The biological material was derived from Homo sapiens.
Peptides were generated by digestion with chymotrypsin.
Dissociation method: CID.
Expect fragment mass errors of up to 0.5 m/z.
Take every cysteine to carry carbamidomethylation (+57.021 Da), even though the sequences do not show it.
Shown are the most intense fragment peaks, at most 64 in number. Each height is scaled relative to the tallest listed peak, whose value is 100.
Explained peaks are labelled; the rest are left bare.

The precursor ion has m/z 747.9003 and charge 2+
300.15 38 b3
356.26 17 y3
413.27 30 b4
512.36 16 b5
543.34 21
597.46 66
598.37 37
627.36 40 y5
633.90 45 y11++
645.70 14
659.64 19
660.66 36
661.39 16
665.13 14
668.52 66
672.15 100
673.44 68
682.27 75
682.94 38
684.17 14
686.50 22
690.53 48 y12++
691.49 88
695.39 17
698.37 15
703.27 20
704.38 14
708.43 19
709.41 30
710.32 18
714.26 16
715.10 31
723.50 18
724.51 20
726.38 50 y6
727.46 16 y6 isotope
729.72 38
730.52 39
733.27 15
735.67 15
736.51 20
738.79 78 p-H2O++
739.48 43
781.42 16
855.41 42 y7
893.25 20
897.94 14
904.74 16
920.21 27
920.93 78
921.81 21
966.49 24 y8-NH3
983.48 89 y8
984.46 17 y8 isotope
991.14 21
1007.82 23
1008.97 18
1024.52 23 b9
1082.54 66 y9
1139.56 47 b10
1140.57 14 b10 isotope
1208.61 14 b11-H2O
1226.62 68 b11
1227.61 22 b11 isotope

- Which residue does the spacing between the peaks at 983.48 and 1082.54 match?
  The match is valine (V): gap 99.06, residue mass 99.07.

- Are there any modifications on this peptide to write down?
  The answer is no.

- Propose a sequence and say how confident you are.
  - DIALVQEVRDSHL, probability 99%

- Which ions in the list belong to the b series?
  b3, b4, b5, b9, b10 and b11.